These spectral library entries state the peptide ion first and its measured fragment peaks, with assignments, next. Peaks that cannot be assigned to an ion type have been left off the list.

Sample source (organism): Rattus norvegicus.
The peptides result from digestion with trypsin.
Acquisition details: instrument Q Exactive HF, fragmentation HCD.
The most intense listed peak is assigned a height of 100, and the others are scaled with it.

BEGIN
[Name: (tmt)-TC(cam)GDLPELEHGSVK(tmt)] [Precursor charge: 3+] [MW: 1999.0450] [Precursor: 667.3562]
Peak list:
619.399 100.0 <y_4>
110.072 70.3 <imm H>
378.732 58.1 <y_5^2>
663.299 53.4 <b_4>
776.384 49.7 <b_5>
1002.480 44.8 <b_7>
376.276 41.0 <y_1>
1244.603 37.6 <b_9>
230.171 29.5 <tag ion>
756.458 28.1 <y_5>
562.378 25.9 <y_3>
227.103 18.5 <internal PE>
1115.555 15.4 <b_8>
475.345 15.0 <y_2>
885.501 12.1 <y_6>
661.350 11.9 <p-H2O^3>
691.336 10.2 <b_10^2>
195.088 9.4 <internal HG>
612.846 9.1 <y_9^2>
369.728 6.3 <y_5-H2O^2>
267.109 6.0 <internal EH>
499.795 5.8 <y_7^2>
331.217 5.6 <b_1>
340.187 5.5 <internal LPE>
199.108 5.1 <internal PE-CO>
END
Probability: 99%

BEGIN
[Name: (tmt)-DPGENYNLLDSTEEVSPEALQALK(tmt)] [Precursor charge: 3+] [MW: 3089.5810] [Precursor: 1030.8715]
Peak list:
1098.676 100.0 <y_8>
1185.708 67.4 <y_9>
376.276 53.4 <y_1>
560.398 42.8 <y_3>
1132.550 37.1 <b_8>
688.459 36.2 <y_4>
489.361 34.8 <y_2>
1019.465 34.0 <b_7>
1245.635 33.8 <b_9>
1360.664 25.9 <b_10>
345.197 25.0 <b_1>
801.542 22.5 <y_5>
298.140 22.2 <internal PEA>
905.421 21.8 <b_6>
742.358 18.9 <b_5>
549.840 18.2 <y_8^2>
628.315 15.5 <b_4>
1284.780 15.1 <y_10>
872.582 12.6 <y_6>
259.093 11.4 <internal EE>
230.170 11.3 <tag ion>
227.103 9.4 <internal PE>
136.076 8.8 <imm Y>
1806.837 8.6 <b_14>
1447.685 8.3 <b_11>
593.359 8.1 <y_9^2>
360.142 8.0 <internal TEE>
1413.818 8.0 <y_11>
724.348 7.8 <b_5-H2O>
447.175 7.2 <internal STEE>
385.173 7.0 <internal SPEA>
411.226 6.4 <internal PEAL>
END
Probability: 99%